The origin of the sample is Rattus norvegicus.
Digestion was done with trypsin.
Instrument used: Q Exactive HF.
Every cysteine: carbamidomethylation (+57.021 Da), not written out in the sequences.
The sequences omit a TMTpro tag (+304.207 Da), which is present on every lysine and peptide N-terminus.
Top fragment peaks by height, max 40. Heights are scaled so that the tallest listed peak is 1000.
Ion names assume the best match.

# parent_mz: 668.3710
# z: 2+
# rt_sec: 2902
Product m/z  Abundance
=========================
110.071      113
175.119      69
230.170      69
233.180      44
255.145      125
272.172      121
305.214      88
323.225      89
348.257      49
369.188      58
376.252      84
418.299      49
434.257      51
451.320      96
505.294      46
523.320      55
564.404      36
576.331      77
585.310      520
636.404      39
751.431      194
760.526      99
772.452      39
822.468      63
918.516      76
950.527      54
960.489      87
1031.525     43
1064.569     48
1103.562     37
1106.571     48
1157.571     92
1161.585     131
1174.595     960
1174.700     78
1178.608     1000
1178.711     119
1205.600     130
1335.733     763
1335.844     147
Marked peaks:
175.119  y_1 +R
272.172  y_2 +P
585.310  y_5 +AQN
960.489  y_8 +FLD
376.252  b_1 +A
523.320  b_2 +F
636.404  b_3 +L
751.431  b_4 +D
822.468  b_5 +A
950.527  b_6 +Q
1064.569  b_7 +N
255.145  y_2-NH3
369.188  y_3-NH3
348.257  a_1
1335.733  precursor
305.214  cleaved tag
Top hit: AFLDAQNPR
Conf.: very high
Molecular formula: C53[13C]7H95N15[15N]2O17
Precursor error: +0.5 ppm
Share of listed intensity explained: 40%
Bond coverage: 8 of 8
Protein: TIAM Rac1 associated GEF 1 (Tiam1, A0ABK0LCY7)
Residues: 1185-1193
Protein's organism: Rattus norvegicus
Order taken from the database: none